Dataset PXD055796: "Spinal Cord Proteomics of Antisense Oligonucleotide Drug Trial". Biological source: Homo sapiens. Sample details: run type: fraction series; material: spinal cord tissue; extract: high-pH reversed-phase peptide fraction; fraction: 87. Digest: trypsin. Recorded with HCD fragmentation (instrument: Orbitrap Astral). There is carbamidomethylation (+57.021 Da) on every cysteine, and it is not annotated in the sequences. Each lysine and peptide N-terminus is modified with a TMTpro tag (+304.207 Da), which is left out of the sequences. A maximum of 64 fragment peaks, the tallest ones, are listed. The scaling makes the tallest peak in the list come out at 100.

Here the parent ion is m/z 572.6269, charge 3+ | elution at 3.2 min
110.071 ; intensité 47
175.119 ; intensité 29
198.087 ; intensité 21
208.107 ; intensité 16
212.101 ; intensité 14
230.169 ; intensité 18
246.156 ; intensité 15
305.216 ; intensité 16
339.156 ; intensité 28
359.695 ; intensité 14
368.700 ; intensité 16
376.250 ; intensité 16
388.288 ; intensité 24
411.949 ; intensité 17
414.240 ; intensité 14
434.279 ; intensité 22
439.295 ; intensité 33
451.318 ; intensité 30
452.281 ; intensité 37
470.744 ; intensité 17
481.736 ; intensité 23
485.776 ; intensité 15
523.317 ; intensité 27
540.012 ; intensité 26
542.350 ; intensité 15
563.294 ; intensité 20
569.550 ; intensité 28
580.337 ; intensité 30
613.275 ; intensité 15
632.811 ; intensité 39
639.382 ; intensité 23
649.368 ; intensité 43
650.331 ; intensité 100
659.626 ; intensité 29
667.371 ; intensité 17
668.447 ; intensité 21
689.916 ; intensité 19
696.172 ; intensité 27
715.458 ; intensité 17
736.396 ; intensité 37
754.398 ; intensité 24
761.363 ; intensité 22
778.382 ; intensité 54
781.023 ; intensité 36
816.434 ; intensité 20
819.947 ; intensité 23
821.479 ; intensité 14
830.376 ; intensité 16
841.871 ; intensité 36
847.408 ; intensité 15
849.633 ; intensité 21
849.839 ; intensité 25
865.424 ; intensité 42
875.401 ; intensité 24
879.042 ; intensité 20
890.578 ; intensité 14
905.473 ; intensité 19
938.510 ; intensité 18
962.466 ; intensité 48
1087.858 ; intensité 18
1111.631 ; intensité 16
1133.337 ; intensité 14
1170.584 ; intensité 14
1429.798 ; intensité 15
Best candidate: FAGSSPSQSSMVAR
Match probability: 99%
PTMs: only the fixed ones; Elemental formula: C66[13C]7H119N19[15N]2O24S; Error: -2.6 ppm; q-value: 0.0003; Protein match: Interleukin-1 receptor-associated kinase 1 (IRAK1, P51617); Organism: Homo sapiens; Measured neutral mass: 1714.859 Da; Order not fixed by the main ion series: S10-V12
Assigned peaks: y1 (175.119) | y2 (246.156) | whole tag (305.216) | b1 (452.281) | y9^2 (481.736) | b2 (523.317) | y5 (563.294) | b3 (580.337) | b4-H2O (649.368) | y6 (650.331) | b4 (667.371) | b5-H2O (736.396) | b5 (754.398) | y7-NH3 (761.363) | y7 (778.382) | y8-H2O (847.408) | y8 (865.424) | y9 (962.466)